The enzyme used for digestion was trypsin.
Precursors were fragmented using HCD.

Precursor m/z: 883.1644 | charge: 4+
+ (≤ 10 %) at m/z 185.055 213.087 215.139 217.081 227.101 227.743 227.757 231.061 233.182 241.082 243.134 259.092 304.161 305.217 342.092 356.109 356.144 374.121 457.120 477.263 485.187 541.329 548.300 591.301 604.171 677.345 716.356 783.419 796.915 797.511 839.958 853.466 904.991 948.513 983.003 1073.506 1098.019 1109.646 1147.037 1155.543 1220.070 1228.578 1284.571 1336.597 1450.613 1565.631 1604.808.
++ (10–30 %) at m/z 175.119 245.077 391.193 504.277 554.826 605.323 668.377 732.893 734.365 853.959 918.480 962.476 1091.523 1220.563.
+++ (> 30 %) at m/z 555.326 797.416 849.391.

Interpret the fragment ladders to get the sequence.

The precursor's neutral mass is 3528.628 Da, given m/z 883.1644 and charge 4+.

y ions: C-terminus first, starting mass water plus a proton (19.018):
y1 175.119: +156.101 = R
y2 304.161: +129.042 = E
y3 391.193: +87.032 = S
y4 504.277: +113.084 = L/I
y5 605.323: +101.046 = T
y6 734.365: +129.042 = E
y7 849.391: +115.026 = D
y8 962.476: +113.085 = L/I
y9 1091.523: +129.047 = E
y10 1220.563: +129.040 = E
y12 1450.613: +230.050 = possibly D + D
y13 1565.631: +115.018 = D
Gap from the last y ion to MH+: 1964.00 = an unassigned stretch

In the b series, reading runs from the N-terminus and begins at a proton (1.007):
b2 477.263: +476.256 = a gap consistent with D + G, after taking off the terminal +304.21
b3 548.300: +71.037 = A
b4 677.345: +129.045 = E
b5 1109.646: +432.301 = K(+304.21)

The complement of y 1565.631 lies 855.37 from b 1109.646: an unassigned stretch

Partial sequence: <476.256>AEK[TMTpro]<855.37>D<230.050>EELDETLSER. Any L could be I.

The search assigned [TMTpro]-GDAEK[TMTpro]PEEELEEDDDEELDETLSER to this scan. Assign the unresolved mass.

476.256: [TMTpro]-GD, 476.256 by calculation
855.37: PEEELEE, 855.350 by calculation
230.050: DD, 230.054 by calculation
Whole peptide: calculated 3528.625 Da, measured 3528.628.

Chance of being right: 99%
Fragment matches: 175.119 = y1 | 215.139 = internal TL | 217.081 = internal SE | 227.101 = internal PE | 231.061 = internal DD | 241.082 = internal EE-H2O | 243.134 = internal EL | 245.077 = internal ED | 259.092 = internal EE | 304.161 = y2 | 305.217 = intact tag | 356.109 = internal EED-H2O | 356.144 = internal PEE | 374.121 = internal EED | 391.193 = y3 | 477.263 = b2 | 485.187 = internal PEEE | 504.277 = y4 | 548.300 = b3 | 555.326 = b5^2 | 605.323 = y5 | 668.377 = b7^2 | 677.345 = b4 | 716.356 = y6-H2O | 732.893 = b8^2 | 734.365 = y6 | 797.416 = b9^2 | 849.391 = y7 | 853.959 = b10^2 | 918.480 = b11^2 | 962.476 = y8 | 983.003 = b12^2 | 1073.506 = y9-H2O | 1091.523 = y9 | 1098.019 = b14^2 | 1109.646 = b5 | 1147.037 = b15-NH3^2 | 1155.543 = b15^2 | 1220.070 = b16^2 | 1220.563 = y10 | 1284.571 = b17^2 | 1450.613 = y12 | 1565.631 = y13